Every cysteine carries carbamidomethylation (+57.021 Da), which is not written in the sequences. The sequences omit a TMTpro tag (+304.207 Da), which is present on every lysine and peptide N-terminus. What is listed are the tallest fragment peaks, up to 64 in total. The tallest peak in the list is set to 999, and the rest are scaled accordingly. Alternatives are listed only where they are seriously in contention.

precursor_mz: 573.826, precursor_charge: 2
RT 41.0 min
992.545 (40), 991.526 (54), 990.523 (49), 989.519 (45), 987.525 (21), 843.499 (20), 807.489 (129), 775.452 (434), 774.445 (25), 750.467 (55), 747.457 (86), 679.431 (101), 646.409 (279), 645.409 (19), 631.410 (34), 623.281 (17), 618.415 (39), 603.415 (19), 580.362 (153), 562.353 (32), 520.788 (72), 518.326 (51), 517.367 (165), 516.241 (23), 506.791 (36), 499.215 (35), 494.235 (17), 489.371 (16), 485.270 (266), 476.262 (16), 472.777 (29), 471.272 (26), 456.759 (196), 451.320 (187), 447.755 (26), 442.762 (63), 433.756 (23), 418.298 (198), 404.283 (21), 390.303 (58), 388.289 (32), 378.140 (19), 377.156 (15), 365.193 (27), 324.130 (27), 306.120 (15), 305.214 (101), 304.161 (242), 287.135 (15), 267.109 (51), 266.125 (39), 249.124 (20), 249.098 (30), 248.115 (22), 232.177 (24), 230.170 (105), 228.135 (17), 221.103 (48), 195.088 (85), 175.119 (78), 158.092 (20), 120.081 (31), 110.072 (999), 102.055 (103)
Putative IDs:
1) VNIPDER, probability 90%
PTMs: only the fixed ones; Chemical formula: C43[13C]7H84N12[15N]2O16; Bond coverage: 5 of 6; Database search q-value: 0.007; Protein: Obg-like ATPase 1 (YchF1, Q9SA73); Order taken from the database: P4-D5
Marked peaks: E immonium (102.055); y(1)-NH3 (158.092); y(1) (175.119); y(2)-NH3 (287.135); y(2) (304.161); whole tag (305.214); b(1) (404.283); y(4)-NH3 (499.215); y(4) (516.241); b(2) (518.326); a(3) (603.415); b(3) (631.410)

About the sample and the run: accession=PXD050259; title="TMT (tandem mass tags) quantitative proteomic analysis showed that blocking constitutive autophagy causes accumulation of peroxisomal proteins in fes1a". The biological material was derived from Arabidopsis thaliana. Recorded for this sample: material: seedlings; medium: MS solid medium. Protease for the digest: trypsin. The instrument in this experiment was Q Exactive HF; ions were fragmented by HCD.